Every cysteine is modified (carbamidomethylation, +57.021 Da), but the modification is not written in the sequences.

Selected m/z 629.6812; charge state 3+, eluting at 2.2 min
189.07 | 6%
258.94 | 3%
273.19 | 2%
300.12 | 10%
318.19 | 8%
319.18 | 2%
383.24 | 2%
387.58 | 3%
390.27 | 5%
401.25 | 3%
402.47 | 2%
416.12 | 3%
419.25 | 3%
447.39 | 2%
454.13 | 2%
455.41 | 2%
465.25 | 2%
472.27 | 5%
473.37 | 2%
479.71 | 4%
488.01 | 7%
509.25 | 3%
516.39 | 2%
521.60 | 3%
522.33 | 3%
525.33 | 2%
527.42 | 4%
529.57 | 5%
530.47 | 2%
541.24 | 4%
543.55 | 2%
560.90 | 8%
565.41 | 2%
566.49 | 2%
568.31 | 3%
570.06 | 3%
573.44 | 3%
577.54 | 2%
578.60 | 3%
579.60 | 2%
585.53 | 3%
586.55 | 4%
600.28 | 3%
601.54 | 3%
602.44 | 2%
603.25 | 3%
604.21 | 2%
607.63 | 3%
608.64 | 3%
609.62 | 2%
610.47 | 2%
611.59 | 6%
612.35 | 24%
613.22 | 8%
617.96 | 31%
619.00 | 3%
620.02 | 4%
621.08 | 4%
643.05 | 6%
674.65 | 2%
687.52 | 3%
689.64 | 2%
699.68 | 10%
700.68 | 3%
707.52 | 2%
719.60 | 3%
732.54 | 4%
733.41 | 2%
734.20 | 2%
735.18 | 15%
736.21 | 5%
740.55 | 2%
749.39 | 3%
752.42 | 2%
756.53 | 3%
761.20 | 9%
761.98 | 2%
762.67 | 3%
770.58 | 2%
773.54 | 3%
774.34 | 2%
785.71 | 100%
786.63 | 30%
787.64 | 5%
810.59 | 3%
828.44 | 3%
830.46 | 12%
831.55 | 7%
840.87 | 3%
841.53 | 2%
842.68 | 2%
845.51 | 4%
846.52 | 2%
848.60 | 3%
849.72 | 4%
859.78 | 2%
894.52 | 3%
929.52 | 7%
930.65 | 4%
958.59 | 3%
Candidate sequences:
  (ac)-FQTAIELIVGFVHGSVK, medium
Ion assignments: [(300.12, "b2-H2O"), (318.19, "b2"), (390.27, "y4"), (419.25, "b3"), (603.25, "b5"), (699.68, "y13^2"), (735.18, "y14^2"), (773.54, "y7"), (785.71, "y15^2"), (830.46, "y8"), (831.55, "y8 isotope"), (845.51, "b7"), (846.52, "b7 isotope"), (929.52, "y9"), (930.65, "y9 isotope"), (958.59, "b8")]

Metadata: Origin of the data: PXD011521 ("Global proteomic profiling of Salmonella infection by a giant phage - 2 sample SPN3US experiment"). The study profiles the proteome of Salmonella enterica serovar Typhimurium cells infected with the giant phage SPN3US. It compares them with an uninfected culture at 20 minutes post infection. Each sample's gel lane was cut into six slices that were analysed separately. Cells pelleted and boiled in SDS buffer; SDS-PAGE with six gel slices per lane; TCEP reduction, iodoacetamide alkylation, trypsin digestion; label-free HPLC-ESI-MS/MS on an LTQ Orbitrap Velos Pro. The enzyme used for digestion was trypsin. Spectra from LTQ Orbitrap Velos. Fragment masses are of low resolution, good to about 0.5 m/z.